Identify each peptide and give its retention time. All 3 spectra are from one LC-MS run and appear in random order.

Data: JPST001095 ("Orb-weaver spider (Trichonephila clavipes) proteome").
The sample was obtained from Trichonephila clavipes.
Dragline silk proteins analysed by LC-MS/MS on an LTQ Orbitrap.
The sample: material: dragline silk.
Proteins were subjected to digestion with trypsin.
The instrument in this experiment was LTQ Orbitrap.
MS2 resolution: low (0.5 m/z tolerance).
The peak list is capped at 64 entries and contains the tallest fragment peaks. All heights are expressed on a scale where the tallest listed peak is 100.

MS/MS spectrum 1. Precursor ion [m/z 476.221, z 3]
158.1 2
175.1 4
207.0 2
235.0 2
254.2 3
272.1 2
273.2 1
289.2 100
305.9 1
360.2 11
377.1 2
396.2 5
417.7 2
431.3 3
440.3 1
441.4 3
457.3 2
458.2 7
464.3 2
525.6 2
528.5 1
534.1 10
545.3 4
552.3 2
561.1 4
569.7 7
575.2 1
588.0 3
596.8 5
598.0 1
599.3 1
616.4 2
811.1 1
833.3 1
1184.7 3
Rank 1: SFAASESMANAAGGR
Posterior probability: 0.99
Alternative assignments: none in contention
Fragment ions: y3 289.2, y4 360.2, b11++ 534.1, b12++ 569.7, y13++ 596.8, y1 175.1, y6 545.3, y13-H2O++ 588.0, y5 431.3, b5 464.3, y7 616.4
RT (min): 62.5

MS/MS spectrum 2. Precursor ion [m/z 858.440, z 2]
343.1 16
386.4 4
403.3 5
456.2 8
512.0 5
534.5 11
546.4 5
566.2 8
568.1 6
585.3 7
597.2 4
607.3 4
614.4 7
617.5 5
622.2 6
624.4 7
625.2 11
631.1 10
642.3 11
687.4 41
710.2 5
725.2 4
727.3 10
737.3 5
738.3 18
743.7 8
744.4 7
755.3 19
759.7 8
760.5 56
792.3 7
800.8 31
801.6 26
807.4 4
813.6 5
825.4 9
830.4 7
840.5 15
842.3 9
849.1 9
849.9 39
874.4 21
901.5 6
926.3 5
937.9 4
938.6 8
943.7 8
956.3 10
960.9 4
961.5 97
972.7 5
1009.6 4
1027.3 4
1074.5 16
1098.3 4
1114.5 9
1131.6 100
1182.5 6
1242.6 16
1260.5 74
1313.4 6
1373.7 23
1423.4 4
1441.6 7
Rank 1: DNIIEGISNPEMQKK
Posterior probability: 0.99
Alternative assignments: none in contention
Fragment ions: y10 1131.6, y8 961.5, y11 1260.5, y6 760.5, y12++ 687.4, y14++ 800.8, y12 1373.7, y7 874.4, b7 755.3, b7-NH3 738.3, y11-H2O 1242.6, b3 343.1, y9 1074.5, b6-NH3 625.2, b6 642.3, b9 956.3, y11++ 631.1, y10-NH3 1114.5, b8-NH3 825.4, b8 842.3, y10++ 566.2, b4 456.2, b5 585.3, a6 614.4, b6-H2O 624.4, b13 1441.6, b5-NH3 568.1, b11 1182.5, b7-H2O 737.3, y3 403.3
RT (min): 75.0

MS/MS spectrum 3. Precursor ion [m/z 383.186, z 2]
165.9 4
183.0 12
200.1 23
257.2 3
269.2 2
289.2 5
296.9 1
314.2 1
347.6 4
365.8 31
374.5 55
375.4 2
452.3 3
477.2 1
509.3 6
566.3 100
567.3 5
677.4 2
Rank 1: AQGGYGGR
Posterior probability: 0.99
Alternative assignments: none in contention
Fragment ions: y6 566.3, prec-H2O++ 374.5, b2 200.1, b2-NH3 183.0, y5 509.3, y6 isotope 567.3, y3 289.2, y7++ 347.6, y4 452.3, b3 257.2, b5 477.2, b4 314.2
RT (min): 38.3